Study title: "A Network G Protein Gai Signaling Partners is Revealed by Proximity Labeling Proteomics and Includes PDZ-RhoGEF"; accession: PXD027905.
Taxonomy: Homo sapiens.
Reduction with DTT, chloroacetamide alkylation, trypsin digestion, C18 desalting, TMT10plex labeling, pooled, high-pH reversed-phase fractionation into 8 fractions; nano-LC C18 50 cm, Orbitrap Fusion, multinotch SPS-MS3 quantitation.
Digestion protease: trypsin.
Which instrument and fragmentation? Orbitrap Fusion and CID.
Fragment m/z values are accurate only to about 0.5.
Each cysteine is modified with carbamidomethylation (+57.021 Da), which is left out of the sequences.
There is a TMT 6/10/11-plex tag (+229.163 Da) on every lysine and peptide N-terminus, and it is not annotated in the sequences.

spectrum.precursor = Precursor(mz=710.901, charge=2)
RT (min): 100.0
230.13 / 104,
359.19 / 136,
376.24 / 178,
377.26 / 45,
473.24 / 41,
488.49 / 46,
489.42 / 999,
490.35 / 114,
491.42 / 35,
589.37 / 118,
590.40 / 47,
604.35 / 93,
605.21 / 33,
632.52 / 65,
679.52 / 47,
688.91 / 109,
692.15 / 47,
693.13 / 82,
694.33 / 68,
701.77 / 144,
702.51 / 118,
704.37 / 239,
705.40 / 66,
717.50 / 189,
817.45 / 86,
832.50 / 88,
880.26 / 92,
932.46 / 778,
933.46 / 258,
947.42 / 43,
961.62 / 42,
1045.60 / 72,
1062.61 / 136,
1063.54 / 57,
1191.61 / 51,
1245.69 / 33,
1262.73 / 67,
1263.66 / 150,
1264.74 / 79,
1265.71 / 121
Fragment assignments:
489.42 → y2+
932.46 → b6+
933.46 → b6+ M+1
704.37 → b4+
717.50 → y4+
376.24 → y1+
701.77 → precursor-H2O++
359.19 → b1+
1062.61 → y7+
589.37 → b3+
490.35 → y2+ M+1
604.35 → y3+
832.50 → y5+
817.45 → b5+
705.40 → b4+ M+1
1063.54 → y7+ M+1
590.40 → b3+ M+1
377.26 → y1+ M+1
961.62 → y6+
605.21 → y3+ M+1
Top hit: ETEDIDLK, probability 99%
Elemental formula: C56[13C]8H107N11[15N]2O22; Bond coverage: 7 of 7; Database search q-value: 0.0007; Protein match: Disks large homolog 5 (DLG5, Q8TDM6)